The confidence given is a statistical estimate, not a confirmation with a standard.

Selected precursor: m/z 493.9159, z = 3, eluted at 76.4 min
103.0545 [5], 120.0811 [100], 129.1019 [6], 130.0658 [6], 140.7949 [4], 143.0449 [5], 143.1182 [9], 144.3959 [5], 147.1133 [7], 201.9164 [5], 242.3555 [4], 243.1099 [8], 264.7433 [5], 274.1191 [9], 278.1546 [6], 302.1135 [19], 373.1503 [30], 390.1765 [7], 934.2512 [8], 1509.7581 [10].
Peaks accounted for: [(120.0811, "imm F"), (129.1019, "y1-H2O"), (147.1133, "y1"), (243.1099, "internal-NQ"), (274.1191, "a2"), (278.1546, "y2"), (302.1135, "b2"), (373.1503, "b3"), (390.1765, "internal-FNQ")]
Proposed peptides: {"DWAVELFNQVMK": "90%"}
Modified residues: none
Precursor error: +2.1 ppm
Share of listed intensity explained: 75%
Bond coverage: 4 of 11
Observed mass: 1478.726 Da
Order not shown by the fragments: D1-W2, V4-V10

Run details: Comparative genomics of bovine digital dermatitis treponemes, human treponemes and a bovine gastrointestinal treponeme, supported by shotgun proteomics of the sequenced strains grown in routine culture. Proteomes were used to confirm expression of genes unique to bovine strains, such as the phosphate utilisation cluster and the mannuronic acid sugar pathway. Cell pellets lysed in SDS/DTT with heating and sonication, FASP digestion with trypsin, desalted; nanoLC on a 50 cm C18 column with a 90 min gradient; Q Exactive data-dependent top-10 HCD. Enzyme: trypsin. The mass spectrometer used for acquisition was Q Exactive.